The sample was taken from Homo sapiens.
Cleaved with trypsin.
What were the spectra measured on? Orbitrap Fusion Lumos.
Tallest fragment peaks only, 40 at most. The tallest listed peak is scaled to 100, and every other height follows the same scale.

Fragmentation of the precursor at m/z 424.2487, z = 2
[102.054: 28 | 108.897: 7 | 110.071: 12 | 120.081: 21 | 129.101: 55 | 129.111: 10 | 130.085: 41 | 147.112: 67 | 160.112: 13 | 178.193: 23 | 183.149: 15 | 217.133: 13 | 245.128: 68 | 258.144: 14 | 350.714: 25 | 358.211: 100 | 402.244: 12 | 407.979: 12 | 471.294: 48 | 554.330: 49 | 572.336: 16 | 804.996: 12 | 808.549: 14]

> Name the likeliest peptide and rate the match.
PFLLTEK 0.98

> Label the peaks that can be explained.
358.211 is b3 | 245.128 is b2 | 147.112 is y1 | 129.101 is y1-H2O | 554.330 is b5-H2O | 471.294 is b4 | 130.085 is y1-NH3 | 102.054 is imm E | 120.081 is imm F | 572.336 is b5 | 258.144 is y2-H2O | 217.133 is a2